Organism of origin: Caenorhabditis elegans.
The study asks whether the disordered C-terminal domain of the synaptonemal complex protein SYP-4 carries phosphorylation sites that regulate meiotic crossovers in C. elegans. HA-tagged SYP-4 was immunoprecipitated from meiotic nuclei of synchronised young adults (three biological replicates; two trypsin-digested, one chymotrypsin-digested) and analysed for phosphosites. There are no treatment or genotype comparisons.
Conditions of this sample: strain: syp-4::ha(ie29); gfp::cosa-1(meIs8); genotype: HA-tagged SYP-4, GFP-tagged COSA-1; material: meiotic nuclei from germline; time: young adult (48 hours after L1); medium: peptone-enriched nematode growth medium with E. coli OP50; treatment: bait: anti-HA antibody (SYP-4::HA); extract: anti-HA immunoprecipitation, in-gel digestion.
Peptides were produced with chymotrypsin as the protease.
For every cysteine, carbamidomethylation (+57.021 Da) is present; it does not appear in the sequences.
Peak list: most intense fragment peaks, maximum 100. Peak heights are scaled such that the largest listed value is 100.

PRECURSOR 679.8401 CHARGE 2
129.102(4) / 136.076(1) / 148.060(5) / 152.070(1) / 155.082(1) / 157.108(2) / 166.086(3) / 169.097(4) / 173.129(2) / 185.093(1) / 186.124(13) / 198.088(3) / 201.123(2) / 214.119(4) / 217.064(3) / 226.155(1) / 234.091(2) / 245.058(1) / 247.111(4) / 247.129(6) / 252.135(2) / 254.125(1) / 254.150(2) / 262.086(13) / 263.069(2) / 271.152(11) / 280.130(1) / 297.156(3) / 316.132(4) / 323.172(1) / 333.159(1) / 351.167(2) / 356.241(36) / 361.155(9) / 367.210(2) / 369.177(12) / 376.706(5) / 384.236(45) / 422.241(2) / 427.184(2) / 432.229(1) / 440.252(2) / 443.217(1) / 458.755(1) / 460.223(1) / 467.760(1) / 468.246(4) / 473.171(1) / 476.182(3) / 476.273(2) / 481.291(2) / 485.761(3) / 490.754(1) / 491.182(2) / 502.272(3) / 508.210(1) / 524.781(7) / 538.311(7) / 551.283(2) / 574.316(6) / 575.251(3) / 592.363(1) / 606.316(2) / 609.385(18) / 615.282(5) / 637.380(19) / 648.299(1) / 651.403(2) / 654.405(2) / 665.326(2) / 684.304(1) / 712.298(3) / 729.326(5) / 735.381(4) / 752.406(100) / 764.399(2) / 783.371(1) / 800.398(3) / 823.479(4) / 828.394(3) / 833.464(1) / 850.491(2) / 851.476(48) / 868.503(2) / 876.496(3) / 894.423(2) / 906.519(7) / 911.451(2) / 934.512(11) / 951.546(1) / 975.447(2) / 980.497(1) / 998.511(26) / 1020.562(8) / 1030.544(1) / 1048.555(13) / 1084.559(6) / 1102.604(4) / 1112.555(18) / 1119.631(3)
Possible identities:
- RNIPGVDVM[+15.9949]NVE 0.99
PTMs: oxidation on M9; Chemical formula: C56H95N17O20S; Theoretical neutral mass: 1357.6660 Da; Precursor mass error: -0.3 ppm; Explained intensity: 77%; Bonds covered: 10 of 11; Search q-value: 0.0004; Protein match: Large ribosomal subunit protein uL4 (rpl-4, O02056); Taxon: Caenorhabditis elegans; Peptide ends: one end was not made by the enzyme; Stretches of unproven order: R1-N2
Fragment assignments:
mz,ion
752.406,b7
851.476,b8
384.236,b3
356.241,a3
998.511,b9
637.380,b6
609.385,a6
1112.555,b10
262.086,internal M[+15.9949]N
1048.555,b10-CH4SO
186.124,internal NV-CO
369.177,internal PGVD
271.152,b2
934.512,b9-CH4SO
361.155,internal VM[+15.9949]N
538.311,b5
1084.559,a10
247.129,y2
615.282,internal PGVDVM[+15.9949]
376.706,b7^2
148.060,y1
214.119,internal NV
247.111,internal VM[+15.9949]
735.381,b7-NH3
468.246,internal PGVDV
823.479,a8
476.182,internal DVM[+15.9949]N
911.451,y9-CH4SO
254.150,internal PGV
606.316,b11^2
481.291,b4
975.447,y9
491.182,y4-NH3
234.091,internal M[+15.9949]N-CO
367.210,b3-NH3
460.223,internal VM[+15.9949]NV
490.754,b9-H2O^2
155.082,internal PG
980.497,b9-H2O
833.464,b8-H2O
254.125,b2-NH3
508.210,y4